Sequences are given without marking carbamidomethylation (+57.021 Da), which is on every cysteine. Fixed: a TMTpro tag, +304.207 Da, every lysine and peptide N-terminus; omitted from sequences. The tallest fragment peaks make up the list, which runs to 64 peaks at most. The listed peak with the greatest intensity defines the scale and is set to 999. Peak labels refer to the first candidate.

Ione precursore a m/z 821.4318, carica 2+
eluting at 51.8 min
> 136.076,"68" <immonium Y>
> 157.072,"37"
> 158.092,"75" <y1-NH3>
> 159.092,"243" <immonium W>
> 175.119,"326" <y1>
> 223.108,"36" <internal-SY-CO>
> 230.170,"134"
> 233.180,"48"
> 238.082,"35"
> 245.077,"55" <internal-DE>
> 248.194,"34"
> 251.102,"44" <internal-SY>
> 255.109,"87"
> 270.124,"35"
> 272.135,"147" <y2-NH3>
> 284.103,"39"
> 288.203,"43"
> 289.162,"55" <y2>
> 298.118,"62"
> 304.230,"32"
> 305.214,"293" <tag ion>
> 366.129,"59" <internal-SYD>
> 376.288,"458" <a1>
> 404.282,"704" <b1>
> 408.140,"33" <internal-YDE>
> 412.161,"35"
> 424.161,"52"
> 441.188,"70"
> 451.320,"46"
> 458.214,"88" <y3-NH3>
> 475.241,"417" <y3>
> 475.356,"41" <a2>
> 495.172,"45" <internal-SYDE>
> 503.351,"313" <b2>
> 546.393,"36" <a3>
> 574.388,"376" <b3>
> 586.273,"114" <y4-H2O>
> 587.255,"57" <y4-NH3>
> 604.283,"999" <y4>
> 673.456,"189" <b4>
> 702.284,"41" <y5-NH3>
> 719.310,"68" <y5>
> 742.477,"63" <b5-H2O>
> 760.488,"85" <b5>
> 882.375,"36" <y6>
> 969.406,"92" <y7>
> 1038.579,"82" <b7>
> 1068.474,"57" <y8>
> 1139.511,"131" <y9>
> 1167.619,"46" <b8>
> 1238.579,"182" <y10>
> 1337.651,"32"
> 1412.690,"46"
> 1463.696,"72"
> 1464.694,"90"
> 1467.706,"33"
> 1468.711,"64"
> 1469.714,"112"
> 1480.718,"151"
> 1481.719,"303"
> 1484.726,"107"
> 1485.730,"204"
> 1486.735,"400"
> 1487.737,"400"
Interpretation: VVAVSYDEWNR
Certainty: very strong
Chemical formula: C68[13C]7H113N17[15N]2O22
Theoretical neutral mass: 1640.8483 Da
Precursor error: +0.4 ppm
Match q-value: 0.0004
Organism: Rattus norvegicus
Residues the ladder does not order: none

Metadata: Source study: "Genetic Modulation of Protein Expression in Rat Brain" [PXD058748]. The sample is from Rattus norvegicus. Sample conditions: material: whole brain. Cleaved with trypsin. Acquisition details: instrument Orbitrap Fusion, fragmentation HCD.